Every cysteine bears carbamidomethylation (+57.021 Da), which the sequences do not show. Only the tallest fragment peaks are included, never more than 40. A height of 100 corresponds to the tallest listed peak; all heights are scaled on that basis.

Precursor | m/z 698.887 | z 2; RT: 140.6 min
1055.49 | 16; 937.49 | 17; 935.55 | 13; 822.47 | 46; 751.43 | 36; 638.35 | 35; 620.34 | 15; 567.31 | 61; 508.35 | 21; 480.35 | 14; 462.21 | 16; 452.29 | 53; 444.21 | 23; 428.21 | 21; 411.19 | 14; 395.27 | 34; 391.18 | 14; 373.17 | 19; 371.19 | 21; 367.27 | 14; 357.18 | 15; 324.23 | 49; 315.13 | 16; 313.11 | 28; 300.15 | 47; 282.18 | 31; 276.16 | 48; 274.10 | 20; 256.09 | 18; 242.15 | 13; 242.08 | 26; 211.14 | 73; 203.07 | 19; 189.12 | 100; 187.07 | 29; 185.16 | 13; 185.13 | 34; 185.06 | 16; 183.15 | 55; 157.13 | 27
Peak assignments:
| m/z | ion |
|---|---|
| 189.12 | y2 +GL |
| 276.16 | y3 +S |
| 391.18 | y4 +D |
| 462.21 | y5 +A |
| 185.13 | b2 +LA |
| 282.18 | b3 +P |
| 395.27 | b4 +L |
| 508.35 | b5 +L |
| 751.43 | b7 +QD |
| 822.47 | b8 +A |
| 935.55 | b9 +L |
| 373.17 | y4-H2O |
| 444.21 | y5-H2O |
| 157.13 | a2 |
| 367.27 | a4 |
| 480.35 | a5 |
| 256.09 | int. ADS-H2O |
| 274.10 | int. ADS |
| 300.15 | int. DAL |
| 315.13 | int. QDA |
| 324.23 | int. PLL |
| 357.18 | int. LQD |
| 371.19 | int. DALA |
| 428.21 | int. LQDA |
| 452.29 | int. PLLQ |
| 567.31 | int. PLLQD |
| 638.35 | int. PLLQDA |
Call: LAPLLQDALADSGL
Confidence: 99%
Modifications: none
Molecular formula: C62H105N15O21
Calculated mass: 1395.7609 Da
Species: Ruegeria pomeroyi
Observed mass: 1395.759 Da

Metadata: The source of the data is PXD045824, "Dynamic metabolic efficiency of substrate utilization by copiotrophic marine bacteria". The study covers Alteromonas macleodii and Ruegeria pomeroyi DSS-3. The sample: strain: DSS-3; material: cells; medium: acetate. Protein cleavage by trypsin. The instrument in this experiment was Orbitrap Fusion.